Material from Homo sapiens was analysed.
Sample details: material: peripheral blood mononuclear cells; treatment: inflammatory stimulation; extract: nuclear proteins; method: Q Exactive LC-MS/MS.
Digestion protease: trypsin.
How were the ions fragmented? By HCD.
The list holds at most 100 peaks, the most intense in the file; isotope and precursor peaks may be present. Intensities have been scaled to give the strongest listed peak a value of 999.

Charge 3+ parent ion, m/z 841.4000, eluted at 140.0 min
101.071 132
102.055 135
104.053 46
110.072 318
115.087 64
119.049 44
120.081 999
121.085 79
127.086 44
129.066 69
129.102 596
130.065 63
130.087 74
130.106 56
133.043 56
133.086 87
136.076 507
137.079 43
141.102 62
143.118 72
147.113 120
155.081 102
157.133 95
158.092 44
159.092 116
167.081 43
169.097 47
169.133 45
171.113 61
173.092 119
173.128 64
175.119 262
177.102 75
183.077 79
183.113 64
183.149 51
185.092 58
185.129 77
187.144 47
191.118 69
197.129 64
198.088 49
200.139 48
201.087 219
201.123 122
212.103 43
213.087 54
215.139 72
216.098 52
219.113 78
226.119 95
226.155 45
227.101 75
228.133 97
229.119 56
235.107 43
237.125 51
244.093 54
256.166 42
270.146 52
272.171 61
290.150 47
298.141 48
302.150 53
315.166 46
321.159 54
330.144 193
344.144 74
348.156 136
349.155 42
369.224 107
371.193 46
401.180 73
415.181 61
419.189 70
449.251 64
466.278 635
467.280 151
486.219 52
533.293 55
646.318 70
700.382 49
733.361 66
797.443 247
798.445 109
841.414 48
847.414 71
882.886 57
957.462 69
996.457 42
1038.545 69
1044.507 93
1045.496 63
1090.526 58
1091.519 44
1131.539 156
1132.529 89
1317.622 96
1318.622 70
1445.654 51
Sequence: EAFALGGLSC[+57.0215]AGAWSSC[+57.0215]PPHPPPR
Est. probability: 90%
Calculated monoisotopic mass: 2521.1631 Da | Mass error: +6.0 ppm | Backbone bonds with an ion: 15 of 23 | Protein: Lysine-specific demethylase 6B (KDM6B, O15054) | Residues: 15-38 | Residues the ladder does not order: E1-A2, L5-G7, L8-A11, G12-A13, P19-H20
Fragment annotation: 175.119 y1 +R, 272.171 y2 +P, 369.224 y3 +P, 466.278 y4 +P, 700.382 y6 +PH, 797.443 y7 +P, 957.462 y8 +C[+57.0215], 1044.507 y9 +S, 1131.539 y10 +S, 1317.622 y11 +W, 1445.654 y13 +GA, 201.087 b2 +EA, 348.156 b3 +F, 419.189 b4 +A, 646.318 b7 +LGG, 158.092 y1-NH3, 449.251 y4-NH3, 183.077 b2-H2O, 330.144 b3-H2O, 401.180 b4-H2O, 102.055 a1, 173.092 a2, 101.071 internal-AG-CO, 129.066 internal-AG, 143.118 internal-LG-CO, 157.133 internal-AL-CO, 171.113 internal-LG, 173.128 internal-LS-CO, 183.113 internal-LS-H2O, 185.129 internal-AL, 191.118 internal-AF-CO, 201.123 internal-LS, 219.113 internal-AF, 228.133 internal-LGG, 290.150 internal-AFA, 315.166 internal-GGLS, 110.072 imm(H), 120.081 imm(F), 133.043 imm(C(cam)), 159.092 imm(W), 121.085 imm(F) 13C, 467.280 y4 13C, 798.445 y7 13C, 1318.622 y11 13C